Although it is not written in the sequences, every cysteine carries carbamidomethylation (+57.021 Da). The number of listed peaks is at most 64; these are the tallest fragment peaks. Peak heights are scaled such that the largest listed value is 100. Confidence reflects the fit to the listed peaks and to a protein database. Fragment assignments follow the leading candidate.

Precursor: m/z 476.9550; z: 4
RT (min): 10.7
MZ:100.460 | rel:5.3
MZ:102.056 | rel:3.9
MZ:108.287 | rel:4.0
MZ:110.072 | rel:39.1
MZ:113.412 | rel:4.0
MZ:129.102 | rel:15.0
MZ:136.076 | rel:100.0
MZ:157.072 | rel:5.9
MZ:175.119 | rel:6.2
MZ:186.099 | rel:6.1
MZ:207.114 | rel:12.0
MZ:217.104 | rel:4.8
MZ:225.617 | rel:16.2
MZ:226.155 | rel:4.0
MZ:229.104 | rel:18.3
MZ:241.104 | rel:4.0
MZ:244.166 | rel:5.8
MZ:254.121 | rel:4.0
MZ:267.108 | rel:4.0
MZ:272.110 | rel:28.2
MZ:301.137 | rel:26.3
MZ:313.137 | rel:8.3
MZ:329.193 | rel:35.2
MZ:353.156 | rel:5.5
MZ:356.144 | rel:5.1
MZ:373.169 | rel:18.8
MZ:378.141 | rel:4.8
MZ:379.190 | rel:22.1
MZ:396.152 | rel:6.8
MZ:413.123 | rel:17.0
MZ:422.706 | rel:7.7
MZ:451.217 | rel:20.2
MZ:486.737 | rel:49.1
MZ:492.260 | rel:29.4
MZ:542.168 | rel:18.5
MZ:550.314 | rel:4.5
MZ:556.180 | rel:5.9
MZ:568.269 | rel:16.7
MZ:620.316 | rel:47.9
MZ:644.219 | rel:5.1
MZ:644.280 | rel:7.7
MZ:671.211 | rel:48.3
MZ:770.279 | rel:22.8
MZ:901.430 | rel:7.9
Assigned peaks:
175.12: y1
329.19: y3
492.26: y4
620.32: y5
379.19: y6 2+
422.71: y7 2+
901.43: y8
451.22: y8 2+
486.74: y9 2+
568.27: y10 2+
413.12: b3
542.17: b4
671.21: b5
770.28: b6
267.11: internal HE
353.16: internal SHQ
378.14: internal HEE-H2O
396.15: internal HEE
556.18: internal CHEE
102.06: E immonium
110.07: H immonium
136.08: Y immonium
Peptide call: DCHEEVYAGSHQYPGR, probability 0.99
Elemental formula: C80H113N25O28S; Mass error: +0.1 ppm; Explained intensity: 71%; Backbone bonds with an ion: 12 of 15; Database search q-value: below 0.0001; Source protein: Golgi resident protein GCP60 (Acbd3, Q8BMP6); Protein positions: 483-498; Species: Mus musculus; Neutral mass: 1903.791 Da; Residues the ladder does not order: D1-H3, P14-G15

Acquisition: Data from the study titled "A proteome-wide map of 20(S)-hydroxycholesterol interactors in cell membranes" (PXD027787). The sample was obtained from Mus musculus. Sample conditions: strain: NIH3T3; material: cell lysate; extract: biotinylated 20(S)-hydroxycholesterol probe pulldown. The proteins had been digested by trypsin. The spectra were recorded with HCD fragmentation.